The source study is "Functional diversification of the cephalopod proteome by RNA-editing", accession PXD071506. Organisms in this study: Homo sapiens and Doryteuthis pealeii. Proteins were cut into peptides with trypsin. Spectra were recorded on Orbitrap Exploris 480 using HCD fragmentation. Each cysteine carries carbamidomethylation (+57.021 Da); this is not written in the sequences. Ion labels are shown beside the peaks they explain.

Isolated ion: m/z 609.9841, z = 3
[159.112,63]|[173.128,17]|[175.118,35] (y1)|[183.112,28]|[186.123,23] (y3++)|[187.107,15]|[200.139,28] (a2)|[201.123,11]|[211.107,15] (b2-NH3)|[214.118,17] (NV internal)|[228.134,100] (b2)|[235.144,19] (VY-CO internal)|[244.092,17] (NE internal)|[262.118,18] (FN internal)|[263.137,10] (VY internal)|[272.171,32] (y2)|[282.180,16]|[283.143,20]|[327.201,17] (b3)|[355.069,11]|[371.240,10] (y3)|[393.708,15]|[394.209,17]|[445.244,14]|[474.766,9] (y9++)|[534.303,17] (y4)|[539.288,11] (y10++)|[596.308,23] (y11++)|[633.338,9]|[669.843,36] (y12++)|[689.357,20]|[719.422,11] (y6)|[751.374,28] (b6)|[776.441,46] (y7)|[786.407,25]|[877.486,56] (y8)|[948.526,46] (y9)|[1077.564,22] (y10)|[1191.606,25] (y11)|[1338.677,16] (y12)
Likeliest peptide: INVYFNEATGGKYVPR - 0.99
Elemental formula: C84H126N22O24; Theoretical neutral mass: 1826.9315 Da; Precursor error: -0.6 ppm; Bond coverage: 13 of 15; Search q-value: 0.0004; Protein match: Tubulin beta chain (A4D0I1)